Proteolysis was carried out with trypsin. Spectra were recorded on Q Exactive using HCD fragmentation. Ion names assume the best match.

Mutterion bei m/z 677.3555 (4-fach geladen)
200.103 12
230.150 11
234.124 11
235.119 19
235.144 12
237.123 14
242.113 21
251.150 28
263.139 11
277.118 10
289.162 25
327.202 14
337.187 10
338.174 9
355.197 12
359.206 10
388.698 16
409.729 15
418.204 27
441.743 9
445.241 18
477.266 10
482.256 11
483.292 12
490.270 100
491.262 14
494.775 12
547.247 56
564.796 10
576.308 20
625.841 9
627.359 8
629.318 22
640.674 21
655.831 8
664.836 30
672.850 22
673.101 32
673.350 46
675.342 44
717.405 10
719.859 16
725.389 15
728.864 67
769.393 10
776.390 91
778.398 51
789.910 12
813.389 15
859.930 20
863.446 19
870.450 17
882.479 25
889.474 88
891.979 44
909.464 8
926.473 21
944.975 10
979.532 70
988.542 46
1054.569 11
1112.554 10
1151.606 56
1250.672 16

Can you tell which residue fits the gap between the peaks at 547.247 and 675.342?
The residue matching the gap of 128.095 is lysine (K), residue mass 128.095.

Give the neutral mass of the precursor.
2705.393 Da, which is the difference m/z − 1.00728 multiplied by 4.

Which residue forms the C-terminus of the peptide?
It is arginine (R).

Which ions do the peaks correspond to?
y3 = 289.162, y4 = 418.204, y5 = 547.247, y6 = 675.342, y6++ = 338.174, y7 = 776.390, y7++ = 388.698, y8 = 889.474, y8++ = 445.241, y9 = 988.542, y9++ = 494.775, y10 = 1151.606, y10++ = 576.308, y11 = 1250.672, y11++ = 625.841, y13++ = 725.389, y14++ = 789.910, y15++ = 863.446, y16++ = 944.975, y19++ = 1112.554, y23+++ = 870.450, b3 = 242.113, b4 = 355.197, b5 = 483.292, b7 = 717.405, b7++ = 359.206, b8++ = 409.729, b9++ = 491.262, b10++ = 564.796, b11++ = 629.318, b12++ = 664.836, b13++ = 728.864, b14++ = 778.398, b15++ = 859.930, b16++ = 909.464, b4-H2O = 337.187, b9-H2O++ = 482.256, b12-H2O++ = 655.831, b13-H2O++ = 719.859, b14-H2O++ = 769.393, a4 = 327.202, p-H2O++++ = 672.850, p-NH3++++ = 673.101, int AQ = 200.103, int TK = 230.150, int PH = 235.119, int VY-CO = 235.144, int VY = 263.139, int FE = 277.118, int QVYV = 490.270, p-NH3++++ isotope = 673.350

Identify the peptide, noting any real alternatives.
PGSIKPHTYFEAQVYVLTKEEGGR, probability 99%

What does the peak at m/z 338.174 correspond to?
m/z 338.174: y6++, the last 6 residues (KEEGGR), charge 2+.

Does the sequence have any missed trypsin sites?
The count is 1, after K19.

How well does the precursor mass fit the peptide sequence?
+4.3 ppm, based on a calculated m/z of 677.3526.

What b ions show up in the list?
b3, b4, b5, b7, b8, b9, b10, b11, b12, b13, b14, b15 and b16.